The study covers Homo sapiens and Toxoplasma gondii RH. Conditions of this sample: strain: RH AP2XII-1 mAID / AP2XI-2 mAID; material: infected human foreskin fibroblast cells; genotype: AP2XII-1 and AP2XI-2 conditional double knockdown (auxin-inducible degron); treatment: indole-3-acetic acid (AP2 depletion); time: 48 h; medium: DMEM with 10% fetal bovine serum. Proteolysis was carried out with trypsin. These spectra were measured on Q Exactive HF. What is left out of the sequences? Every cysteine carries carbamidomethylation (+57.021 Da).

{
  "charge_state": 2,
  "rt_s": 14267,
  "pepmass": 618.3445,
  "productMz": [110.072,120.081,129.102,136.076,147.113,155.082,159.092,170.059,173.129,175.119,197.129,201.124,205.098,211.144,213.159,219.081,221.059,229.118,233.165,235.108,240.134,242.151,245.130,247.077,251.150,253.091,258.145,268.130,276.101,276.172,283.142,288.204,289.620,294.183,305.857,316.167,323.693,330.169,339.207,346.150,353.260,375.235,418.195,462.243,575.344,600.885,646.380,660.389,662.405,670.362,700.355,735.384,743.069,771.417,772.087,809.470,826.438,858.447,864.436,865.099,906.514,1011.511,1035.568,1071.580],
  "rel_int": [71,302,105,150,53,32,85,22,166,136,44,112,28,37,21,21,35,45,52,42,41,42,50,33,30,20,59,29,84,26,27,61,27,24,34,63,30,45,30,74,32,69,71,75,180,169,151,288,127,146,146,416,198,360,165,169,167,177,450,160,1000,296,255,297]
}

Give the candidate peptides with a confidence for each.
TVEPFNLFLR - confident

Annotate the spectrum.
y1 +R 175.119; y2 +L 288.204; y5 +NLF 662.405; y6 +F 809.470; y7 +P 906.514; y8 +E 1035.568; b2 +TV 201.124; b3 +E 330.169; a2 173.129; imm. F 120.081

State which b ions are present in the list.
b2 and b3.

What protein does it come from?
Uncharacterized protein (BN1205_065150, A0A0F7V5W1, Toxoplasma gondii), residues 52 to 61 (shared; other genes: 1).

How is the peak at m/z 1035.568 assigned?
The m/z 1035.568 peak is y8, meaning the last 8 residues (EPFNLFLR), charge 1+.